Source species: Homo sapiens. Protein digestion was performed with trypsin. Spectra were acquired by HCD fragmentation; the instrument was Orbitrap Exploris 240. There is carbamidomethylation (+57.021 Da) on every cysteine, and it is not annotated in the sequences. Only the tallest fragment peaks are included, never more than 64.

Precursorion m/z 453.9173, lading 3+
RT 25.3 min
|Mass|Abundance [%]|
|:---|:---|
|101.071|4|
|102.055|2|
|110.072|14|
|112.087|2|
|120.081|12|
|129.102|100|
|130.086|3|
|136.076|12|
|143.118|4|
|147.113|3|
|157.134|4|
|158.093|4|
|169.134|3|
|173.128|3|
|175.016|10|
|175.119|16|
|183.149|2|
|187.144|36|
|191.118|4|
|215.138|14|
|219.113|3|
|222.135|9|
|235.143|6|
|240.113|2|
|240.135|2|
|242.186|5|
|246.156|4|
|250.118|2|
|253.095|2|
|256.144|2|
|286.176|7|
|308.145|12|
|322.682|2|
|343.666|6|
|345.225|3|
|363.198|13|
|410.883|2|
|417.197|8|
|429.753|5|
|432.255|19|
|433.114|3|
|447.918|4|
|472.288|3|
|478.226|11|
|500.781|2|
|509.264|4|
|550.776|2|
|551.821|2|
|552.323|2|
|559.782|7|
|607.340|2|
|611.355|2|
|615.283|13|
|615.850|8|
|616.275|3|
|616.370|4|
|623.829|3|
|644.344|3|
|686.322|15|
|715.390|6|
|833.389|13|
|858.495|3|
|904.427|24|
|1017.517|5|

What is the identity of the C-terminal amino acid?
That is arginine (R).

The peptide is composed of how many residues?
Residues: 12.

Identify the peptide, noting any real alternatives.
IKTIAFAHDSTR
ID confidence: very strong
Next best: -

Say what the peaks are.
y_1+	175.119
y_3+	363.198
y_4+	478.226
y_5+	615.283
y_5++	308.145
y_6+	686.322
y_6++	343.666
y_7+	833.389
y_7++	417.197
y_8+	904.427
y_9+	1017.517
y_9++	509.264
y_10++	559.782
y_11++	623.829
b_2+	242.186
y_1-NH3+	158.093
y_10-H2O++	550.776
prec-H2O+++	447.918
int(TIA)	286.176
H immonium	110.072
R-NH3 immonium	112.087
F immonium	120.081

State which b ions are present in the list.
b2.

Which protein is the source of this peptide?
Pumilio homolog 3 (PUM3, Q15397), residues 170 to 181.

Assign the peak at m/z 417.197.
m/z 417.197, ion y_7++, the last 7 residues (FAHDSTR), charge 2+.